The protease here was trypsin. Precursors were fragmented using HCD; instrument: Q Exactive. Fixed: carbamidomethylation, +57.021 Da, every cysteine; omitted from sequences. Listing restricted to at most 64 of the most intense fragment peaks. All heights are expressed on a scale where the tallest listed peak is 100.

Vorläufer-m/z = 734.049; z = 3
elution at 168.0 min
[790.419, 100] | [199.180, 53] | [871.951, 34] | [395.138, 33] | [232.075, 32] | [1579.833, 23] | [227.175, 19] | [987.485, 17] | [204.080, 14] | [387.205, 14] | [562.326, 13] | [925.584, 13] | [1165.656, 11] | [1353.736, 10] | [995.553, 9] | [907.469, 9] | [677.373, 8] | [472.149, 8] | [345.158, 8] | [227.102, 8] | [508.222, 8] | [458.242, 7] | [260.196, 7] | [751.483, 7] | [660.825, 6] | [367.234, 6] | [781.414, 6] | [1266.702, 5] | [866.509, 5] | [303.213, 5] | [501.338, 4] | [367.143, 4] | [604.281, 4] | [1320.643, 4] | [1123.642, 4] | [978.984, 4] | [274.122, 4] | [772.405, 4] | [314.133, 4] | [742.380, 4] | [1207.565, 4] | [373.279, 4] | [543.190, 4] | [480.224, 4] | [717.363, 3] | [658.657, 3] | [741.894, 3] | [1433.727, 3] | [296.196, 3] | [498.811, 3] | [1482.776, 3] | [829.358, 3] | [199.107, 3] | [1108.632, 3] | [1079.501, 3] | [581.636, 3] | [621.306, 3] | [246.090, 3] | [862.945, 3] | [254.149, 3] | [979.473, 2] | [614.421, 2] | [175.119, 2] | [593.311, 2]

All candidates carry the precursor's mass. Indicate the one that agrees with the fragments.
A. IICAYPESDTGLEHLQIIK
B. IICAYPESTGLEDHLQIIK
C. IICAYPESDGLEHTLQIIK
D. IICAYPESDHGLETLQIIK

Final answer: B, IICAYPESTGLEDHLQIIK.

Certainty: 99%
Fragment ions: 199.107 = internal-PE-28, 199.180 = a2, 204.080 = internal-CA-28, 227.102 = internal-PE, 227.175 = b2, 232.075 = internal-CA, 260.196 = y2, 274.122 = internal-IC, 314.133 = internal-PES, 345.158 = internal-ICA, 373.279 = y3, 387.205 = b3, 395.138 = internal-CAY, 458.242 = b4, 501.338 = y4, 508.222 = internal-ICAY, 593.311 = a5, 614.421 = y5, 621.306 = b5, 658.657 = y17^3, 677.373 = y12^2, 741.894 = y13^2, 751.483 = y6, 781.414 = y14-18^2, 790.419 = y14^2, 862.945 = y15-18^2, 866.509 = y7, 871.951 = y15^2, 907.469 = y16^2, 987.485 = y17^2, 995.553 = y8, 1108.632 = y9, 1165.656 = y10, 1266.702 = y11, 1353.736 = y12, 1482.776 = y13, 1579.833 = y14